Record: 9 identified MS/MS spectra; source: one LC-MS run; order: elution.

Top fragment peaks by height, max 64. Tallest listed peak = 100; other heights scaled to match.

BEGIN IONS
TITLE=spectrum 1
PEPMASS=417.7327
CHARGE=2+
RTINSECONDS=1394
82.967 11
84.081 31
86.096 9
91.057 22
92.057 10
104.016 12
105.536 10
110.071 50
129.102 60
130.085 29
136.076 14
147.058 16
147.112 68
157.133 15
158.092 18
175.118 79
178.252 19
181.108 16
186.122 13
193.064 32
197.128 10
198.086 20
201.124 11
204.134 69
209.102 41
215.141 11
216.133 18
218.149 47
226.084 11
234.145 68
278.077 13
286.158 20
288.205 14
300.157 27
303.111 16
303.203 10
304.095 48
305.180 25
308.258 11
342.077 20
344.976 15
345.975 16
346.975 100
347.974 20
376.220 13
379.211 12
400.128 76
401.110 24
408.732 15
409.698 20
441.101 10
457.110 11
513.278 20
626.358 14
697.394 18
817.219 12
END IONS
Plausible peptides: {"HALHGTAK": "99%"}
Calculated mass: 833.4508 Da | Bond coverage: 6 of 7 | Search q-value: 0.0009
Ion assignments: 84.081 imm(K-NH3); 86.096 imm(L/I); 110.071 imm(H); 129.102 y1-H2O; 130.085 y1-NH3; 147.112 y1; 181.108 a2; 201.124 y2-NH3; 209.102 b2; 218.149 y2; 300.157 b6-H2O++; 376.220 y4; 408.732 precursor-H2O++; 513.278 y5; 626.358 y6; 697.394 y7

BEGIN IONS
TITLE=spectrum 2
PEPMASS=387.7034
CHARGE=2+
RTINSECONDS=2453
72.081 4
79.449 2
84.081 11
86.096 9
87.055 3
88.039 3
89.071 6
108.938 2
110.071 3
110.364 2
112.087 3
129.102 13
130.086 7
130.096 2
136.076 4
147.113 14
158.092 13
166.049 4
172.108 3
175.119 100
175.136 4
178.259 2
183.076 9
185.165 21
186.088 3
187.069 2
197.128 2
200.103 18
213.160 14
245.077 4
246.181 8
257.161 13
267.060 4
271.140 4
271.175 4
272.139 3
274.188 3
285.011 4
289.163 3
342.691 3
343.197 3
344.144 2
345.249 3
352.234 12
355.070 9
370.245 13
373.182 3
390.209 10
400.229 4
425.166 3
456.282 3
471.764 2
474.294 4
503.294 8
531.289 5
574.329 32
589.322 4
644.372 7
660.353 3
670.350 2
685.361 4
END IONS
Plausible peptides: {"NADEVVK": "90%"}
Calculated mass: 773.3919 Da | Bond coverage: 6 of 6 | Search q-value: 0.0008
Ion assignments: 72.081 imm(V); 84.081 imm(K-NH3); 87.055 a1; 88.039 imm(D); 129.102 y1-H2O; 130.086 y1-NH3; 147.113 y1; 158.092 a2; 186.088 b2; 246.181 y2; 345.249 y3; 456.282 y4-H2O; 474.294 y4; 589.322 y5; 660.353 y6

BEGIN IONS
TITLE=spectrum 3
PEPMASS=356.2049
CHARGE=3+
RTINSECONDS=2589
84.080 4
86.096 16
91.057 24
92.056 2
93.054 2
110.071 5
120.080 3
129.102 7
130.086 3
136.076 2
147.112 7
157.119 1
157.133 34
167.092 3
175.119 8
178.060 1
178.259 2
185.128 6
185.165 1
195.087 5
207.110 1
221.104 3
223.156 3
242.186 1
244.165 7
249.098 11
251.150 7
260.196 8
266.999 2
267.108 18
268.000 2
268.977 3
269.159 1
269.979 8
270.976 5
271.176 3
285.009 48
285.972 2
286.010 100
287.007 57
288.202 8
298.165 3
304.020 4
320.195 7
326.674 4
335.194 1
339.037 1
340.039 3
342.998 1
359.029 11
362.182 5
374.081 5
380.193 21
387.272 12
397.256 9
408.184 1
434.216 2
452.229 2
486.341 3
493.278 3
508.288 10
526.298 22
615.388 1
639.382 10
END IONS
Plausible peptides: {"GHKEEVVIR": "90%"}
Calculated mass: 1065.5931 Da | Bond coverage: 6 of 8 | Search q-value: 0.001
Ion assignments: 84.080 imm(K-NH3); 86.096 imm(L/I); 110.071 imm(H); 167.092 a2; 175.119 y1; 195.087 b2; 271.176 y2-NH3; 288.202 y2; 387.272 y3; 434.216 b4-H2O; 452.229 b4; 486.341 y4; 615.388 y5

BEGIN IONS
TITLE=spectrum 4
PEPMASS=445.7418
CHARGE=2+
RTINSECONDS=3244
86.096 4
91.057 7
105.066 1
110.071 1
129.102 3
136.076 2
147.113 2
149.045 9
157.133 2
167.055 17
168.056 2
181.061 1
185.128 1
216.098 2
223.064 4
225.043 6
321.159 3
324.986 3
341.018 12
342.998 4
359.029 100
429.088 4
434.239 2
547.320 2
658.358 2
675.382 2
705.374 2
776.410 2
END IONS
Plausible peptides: {"SQQLLC[+71.0371]K": "90%"}
Ion assignments: 86.096 imm(L/I); 129.102 y1-H2O; 147.113 y1; 216.098 b2; 321.159 y2; 434.239 y3; 547.320 y4; 658.358 y5-NH3; 675.382 y5

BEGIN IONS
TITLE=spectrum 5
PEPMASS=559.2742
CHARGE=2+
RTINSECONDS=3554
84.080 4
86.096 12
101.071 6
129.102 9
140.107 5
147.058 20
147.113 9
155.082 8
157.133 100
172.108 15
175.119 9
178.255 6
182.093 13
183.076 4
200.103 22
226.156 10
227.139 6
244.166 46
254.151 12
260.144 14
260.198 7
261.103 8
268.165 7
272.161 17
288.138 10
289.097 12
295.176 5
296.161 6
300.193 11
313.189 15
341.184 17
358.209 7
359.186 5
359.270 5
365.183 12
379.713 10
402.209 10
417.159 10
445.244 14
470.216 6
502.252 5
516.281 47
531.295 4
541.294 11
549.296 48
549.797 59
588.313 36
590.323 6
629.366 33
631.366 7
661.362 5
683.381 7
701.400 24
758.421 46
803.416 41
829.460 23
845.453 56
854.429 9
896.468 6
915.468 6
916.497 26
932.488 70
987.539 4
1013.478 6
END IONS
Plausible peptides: {"NC[+71.0371]QIGENIR": "90%"}
Ion assignments: 86.096 imm(L/I); 101.071 imm(Q); 175.119 y1; 261.103 a2; 289.097 b2; 417.159 b3; 502.252 y8++; 531.295 y4; 588.313 y5; 683.381 y6-H2O; 701.400 y6; 829.460 y7

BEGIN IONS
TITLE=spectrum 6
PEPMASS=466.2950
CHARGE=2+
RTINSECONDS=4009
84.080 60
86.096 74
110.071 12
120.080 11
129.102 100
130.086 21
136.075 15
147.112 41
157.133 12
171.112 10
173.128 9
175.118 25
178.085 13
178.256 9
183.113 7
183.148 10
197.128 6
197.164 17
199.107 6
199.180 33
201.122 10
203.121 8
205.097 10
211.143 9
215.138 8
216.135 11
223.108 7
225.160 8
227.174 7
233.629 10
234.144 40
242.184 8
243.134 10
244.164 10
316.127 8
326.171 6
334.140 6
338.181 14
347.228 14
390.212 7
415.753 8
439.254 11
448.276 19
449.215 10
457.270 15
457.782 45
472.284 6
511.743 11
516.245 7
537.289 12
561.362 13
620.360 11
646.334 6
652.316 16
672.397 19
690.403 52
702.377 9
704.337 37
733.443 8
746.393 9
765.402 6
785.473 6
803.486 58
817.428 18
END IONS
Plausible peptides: {"KLEITLSK": "99%"}
Calculated mass: 930.5750 Da | Bond coverage: 7 of 7 | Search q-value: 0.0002
Ion assignments: 84.080 imm(K-NH3); 86.096 imm(L/I); 129.102 y1-H2O; 130.086 y1-NH3; 147.112 y1; 216.135 y2-H2O; 225.160 b2-NH3; 234.144 y2; 242.184 b2; 347.228 y3; 448.276 y4; 457.782 precursor-NH3++; 561.362 y5; 672.397 y6-H2O; 690.403 y6; 785.473 b7; 803.486 y7

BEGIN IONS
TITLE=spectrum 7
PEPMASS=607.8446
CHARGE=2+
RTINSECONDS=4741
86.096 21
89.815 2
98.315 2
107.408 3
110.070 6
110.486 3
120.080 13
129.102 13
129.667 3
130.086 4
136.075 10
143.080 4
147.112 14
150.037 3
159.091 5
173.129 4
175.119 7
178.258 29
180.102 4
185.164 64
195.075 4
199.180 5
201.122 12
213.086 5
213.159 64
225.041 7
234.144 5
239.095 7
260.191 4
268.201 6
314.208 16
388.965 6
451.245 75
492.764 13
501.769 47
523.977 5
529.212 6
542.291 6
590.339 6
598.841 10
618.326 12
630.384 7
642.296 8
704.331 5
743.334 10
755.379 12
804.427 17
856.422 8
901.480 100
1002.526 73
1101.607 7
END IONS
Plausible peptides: {"IVTPC[+71.0371]QELLK": "90%"}
Ion assignments: 86.096 imm(L/I); 129.102 y1-H2O; 130.086 y1-NH3; 147.112 y1; 173.129 VT-CO internal; 185.164 a2; 201.122 VT internal; 213.159 b2; 314.208 b3; 451.245 y7++; 492.764 y8-H2O++; 501.769 y8++; 542.291 y9-H2O++; 598.841 precursor-H2O++; 630.384 y5; 642.296 PC[+71.0371]QEL internal; 755.379 PC[+71.0371]QELL internal; 804.427 y6; 901.480 y7; 1002.526 y8; 1101.607 y9

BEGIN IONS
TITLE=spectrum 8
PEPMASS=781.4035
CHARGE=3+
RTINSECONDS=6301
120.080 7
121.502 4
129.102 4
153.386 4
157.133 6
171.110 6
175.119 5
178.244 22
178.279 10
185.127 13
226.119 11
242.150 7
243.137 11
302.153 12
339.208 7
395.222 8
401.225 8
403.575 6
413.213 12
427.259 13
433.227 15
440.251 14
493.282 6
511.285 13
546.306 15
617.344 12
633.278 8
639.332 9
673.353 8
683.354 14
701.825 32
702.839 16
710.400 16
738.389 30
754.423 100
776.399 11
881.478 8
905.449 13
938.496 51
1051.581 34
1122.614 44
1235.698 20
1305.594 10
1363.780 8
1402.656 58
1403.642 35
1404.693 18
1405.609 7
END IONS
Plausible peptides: {"LAIELGIMVPGEDVESYIHEK": "90%"}
Calculated mass: 2341.1875 Da | Bond coverage: 7 of 20 | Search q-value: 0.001
Ion assignments: 129.102 y1-H2O; 157.133 a2; 185.127 b2; 302.153 GIM internal; 401.225 GIMV internal; 413.213 y3; 427.259 b4; 701.825 y12++; 776.399 y6; 905.449 y7; 1305.594 y11; 1402.656 y12

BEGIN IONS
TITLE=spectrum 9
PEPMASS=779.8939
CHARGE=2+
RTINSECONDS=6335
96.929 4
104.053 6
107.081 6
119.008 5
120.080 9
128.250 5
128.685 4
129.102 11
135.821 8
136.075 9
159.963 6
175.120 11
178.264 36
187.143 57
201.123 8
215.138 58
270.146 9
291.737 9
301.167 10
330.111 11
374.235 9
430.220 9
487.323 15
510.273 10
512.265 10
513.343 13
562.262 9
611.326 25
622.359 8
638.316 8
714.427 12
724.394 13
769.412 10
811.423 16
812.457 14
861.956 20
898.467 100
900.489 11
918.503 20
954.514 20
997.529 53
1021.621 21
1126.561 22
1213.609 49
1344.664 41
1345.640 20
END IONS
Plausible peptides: {"TLMSEVSSLTSFTR": "99%"}
Calculated mass: 1557.7709 Da | Bond coverage: 10 of 13 | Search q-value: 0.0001
Ion assignments: 104.053 imm(M); 120.080 imm(F); 175.120 y1; 187.143 a2; 201.123 SL internal; 215.138 b2; 510.273 y4; 562.262 b5; 611.326 y5; 724.394 y6; 811.423 y7; 898.467 y8; 997.529 y9; 1126.561 y10; 1213.609 y11; 1344.664 y12

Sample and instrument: Recorded for this sample: organism: Saccharomyces cerevisiae. The digestion used trypsin. How were the ions fragmented? By HCD.